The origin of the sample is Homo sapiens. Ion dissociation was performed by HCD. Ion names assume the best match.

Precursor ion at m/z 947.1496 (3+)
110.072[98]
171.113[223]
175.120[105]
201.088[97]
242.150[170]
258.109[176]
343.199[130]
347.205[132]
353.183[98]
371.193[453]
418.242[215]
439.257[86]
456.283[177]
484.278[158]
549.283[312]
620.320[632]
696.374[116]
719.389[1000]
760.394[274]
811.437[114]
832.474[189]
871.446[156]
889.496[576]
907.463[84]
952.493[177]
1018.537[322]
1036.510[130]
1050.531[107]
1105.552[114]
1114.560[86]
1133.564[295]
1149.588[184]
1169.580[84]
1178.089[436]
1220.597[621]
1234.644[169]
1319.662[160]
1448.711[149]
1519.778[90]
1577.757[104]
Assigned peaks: 175.120 y1 +R; 347.205 y3 +TA; 418.242 y4 +A; 549.283 y5 +M; 620.320 y6 +A; 719.389 y7 +V; 832.474 y8 +I; 889.496 y9 +G; 1018.537 y10 +E; 1133.564 y11 +D; 1220.597 y12 +S; 1319.662 y13 +V; 1448.711 y14 +E; 1577.757 y15 +E; 1149.588 y22^2; 1178.089 y23^2 +G; 171.113 b2 +LG; 242.150 b3 +A; 371.193 b4 +E; 484.278 b5 +L; 811.437 b9; 1519.778 b15; 760.394 b15^2; 1105.552 y21-NH3^2; 1169.580 y23-NH3^2; 353.183 b4-H2O; 343.199 a4; 456.283 a5; 201.088 int AE; 258.109 int GAE; 110.072 H immonium
Possible sequences: {"LGAELGAQAISHLEEVSDEGIVAMATAR isolated at M+1": "90%"}
Modifications: none; Formula: C120H200N34O43S; Monoisotopic mass: 2837.4229 Da; Intensity explained: 88%; Protein match: Probable imidazolonepropionase (AMDHD1, Q96NU7); Residues: 272-299; Protein's organism: Homo sapiens; Residues whose order the peaks leave open: L1-G2, A7-A9, I10-L13, T26-A27